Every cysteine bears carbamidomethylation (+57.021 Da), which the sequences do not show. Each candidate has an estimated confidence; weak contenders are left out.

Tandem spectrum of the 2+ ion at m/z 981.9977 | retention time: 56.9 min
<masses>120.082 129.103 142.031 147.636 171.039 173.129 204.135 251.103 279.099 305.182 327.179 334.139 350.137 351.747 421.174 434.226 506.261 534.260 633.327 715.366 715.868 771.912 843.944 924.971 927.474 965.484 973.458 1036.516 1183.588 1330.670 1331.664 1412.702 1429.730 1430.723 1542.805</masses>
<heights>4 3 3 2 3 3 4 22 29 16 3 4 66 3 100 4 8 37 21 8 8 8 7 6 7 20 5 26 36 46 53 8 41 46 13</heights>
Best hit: DYAAIVFFANNRFETGK, confident, 99%
Modifications: none; Chemical formula: C91H131N23O26; Monoisotopic mass: 1961.9636 Da; Mass error: +8.8 ppm; Explained intensity: 94%; Bond coverage: 11 of 16; Source protein: Acidic fibroblast growth factor intracellular-binding protein (FIBP, O43427); Position in protein: 172-188; Precursor neutral mass: 1961.981 Da; Order not shown by the fragments: D1-Y2, N10-F13, G16-K17
Labelled peaks: {"120.082": "F immonium", "129.103": "y1-18", "204.135": "y2", "251.103": "a2", "279.099": "b2", "305.182": "y3", "350.137": "b3", "421.174": "b4", "434.226": "y4", "506.261": "a5", "534.260": "b5", "633.327": "b6", "715.366": "y12(2+)", "715.868": "y12(2+)+i", "771.912": "y13(2+)", "927.474": "b8", "965.484": "y8", "1036.516": "y9", "1183.588": "y10", "1330.670": "y11", "1331.664": "y11+i", "1412.702": "y12-17", "1429.730": "y12", "1430.723": "y12+i", "1542.805": "y13"}

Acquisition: Organism(s): Homo sapiens. Proteolysis was carried out with trypsin. Fragmentation: HCD.